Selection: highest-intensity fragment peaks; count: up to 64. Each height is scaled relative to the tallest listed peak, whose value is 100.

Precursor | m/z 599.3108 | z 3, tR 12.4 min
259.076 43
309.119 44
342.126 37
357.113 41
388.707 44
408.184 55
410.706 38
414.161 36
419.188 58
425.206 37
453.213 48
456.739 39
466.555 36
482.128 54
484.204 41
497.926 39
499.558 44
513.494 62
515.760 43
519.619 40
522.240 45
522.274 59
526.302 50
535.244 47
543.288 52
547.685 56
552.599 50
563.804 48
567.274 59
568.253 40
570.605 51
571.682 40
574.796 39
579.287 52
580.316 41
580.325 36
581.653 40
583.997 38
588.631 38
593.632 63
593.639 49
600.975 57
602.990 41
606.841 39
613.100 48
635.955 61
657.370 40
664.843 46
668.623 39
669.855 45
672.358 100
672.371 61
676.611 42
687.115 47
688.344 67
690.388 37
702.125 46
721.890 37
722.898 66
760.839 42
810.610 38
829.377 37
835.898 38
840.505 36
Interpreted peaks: 515.760 -> y9++, 672.358 -> y12++, 721.890 -> y13++, 543.288 -> y15+++, 453.213 -> b5, 456.739 -> y8-NH3++, 425.206 -> b9-H2O++, 574.796 -> b12-H2O++, 593.632 -> p-NH3+++
Possible peptides: {"(pyro)-QGANVNAKTKNGYTPLH": 0.60}
Observed mass: 1794.911 Da

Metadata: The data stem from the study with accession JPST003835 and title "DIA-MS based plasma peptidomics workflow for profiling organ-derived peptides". Sample origin: Mus musculus. Sample conditions: material: cerebellum; extract: endogenous peptide extract. The samples were not digested with a protease. MS used: timsTOF HT.